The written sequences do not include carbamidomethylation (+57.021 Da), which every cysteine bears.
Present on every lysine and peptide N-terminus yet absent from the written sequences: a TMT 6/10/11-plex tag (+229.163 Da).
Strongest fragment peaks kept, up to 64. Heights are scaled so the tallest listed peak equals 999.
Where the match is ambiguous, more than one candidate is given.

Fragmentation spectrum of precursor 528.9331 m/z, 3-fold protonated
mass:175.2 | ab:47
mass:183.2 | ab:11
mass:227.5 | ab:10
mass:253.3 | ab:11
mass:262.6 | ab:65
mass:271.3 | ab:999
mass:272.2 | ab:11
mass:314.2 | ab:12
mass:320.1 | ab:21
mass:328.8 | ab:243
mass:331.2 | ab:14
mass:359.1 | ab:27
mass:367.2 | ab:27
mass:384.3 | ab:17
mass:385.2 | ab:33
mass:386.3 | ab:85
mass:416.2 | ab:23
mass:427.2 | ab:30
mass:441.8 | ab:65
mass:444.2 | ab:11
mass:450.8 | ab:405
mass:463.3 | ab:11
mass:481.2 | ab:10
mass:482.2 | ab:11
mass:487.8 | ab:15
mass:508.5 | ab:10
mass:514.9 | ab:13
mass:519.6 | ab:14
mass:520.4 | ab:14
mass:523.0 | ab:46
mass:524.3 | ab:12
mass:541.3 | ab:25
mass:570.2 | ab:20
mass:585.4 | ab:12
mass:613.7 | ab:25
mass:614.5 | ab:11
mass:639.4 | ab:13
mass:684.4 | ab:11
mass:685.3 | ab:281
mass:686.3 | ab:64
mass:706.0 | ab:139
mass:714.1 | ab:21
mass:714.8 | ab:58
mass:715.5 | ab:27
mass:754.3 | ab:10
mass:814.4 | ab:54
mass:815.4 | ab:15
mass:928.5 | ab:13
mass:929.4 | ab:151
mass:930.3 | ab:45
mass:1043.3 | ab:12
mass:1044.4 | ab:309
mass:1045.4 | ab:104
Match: EGPGDEDDPLRR
Confidence in the match: high
Elemental formula: C62[13C]4H106N19[15N]O25
Calculated mass: 1583.7743 Da
Explained intensity: 84%
Bonds covered: 8 of 11
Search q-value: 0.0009
Measured neutral mass: 1583.777 Da
Peak annotations:
| m/z | ion |
|---|---|
| 175.2 | y1 |
| 541.3 | y4 |
| 271.3 | y4(2+) |
| 328.8 | y5(2+) |
| 386.3 | y6(2+) |
| 450.8 | y7(2+) |
| 613.7 | y11(2+) |
| 359.1 | b1 |
| 416.2 | b2 |
| 570.2 | b4 |
| 685.3 | b5 |
| 814.4 | b6 |
| 929.4 | b7 |
| 1044.4 | b8 |
| 706.0 | b11(2+) |
| 427.2 | y3-NH3 |
| 441.8 | y7-H2O(2+) |
| 686.3 | b5 M+1 |
| 815.4 | b6 M+1 |
| 930.3 | b7 M+1 |
| 1045.4 | b8 M+1 |

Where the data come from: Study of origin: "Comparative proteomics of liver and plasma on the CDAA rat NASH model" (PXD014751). The biological source of the sample is Rattus norvegicus. The sample: strain: Han Wistar (RjHan:WI); time: 12 weeks on diet; diet: CDAA and CSAA animals mixed in one TMT plex. The protease here was trypsin. Mass spectrometer Orbitrap Fusion Lumos, fragmentation CID. Fragments were measured at unit resolution, so match them within 0.5 m/z.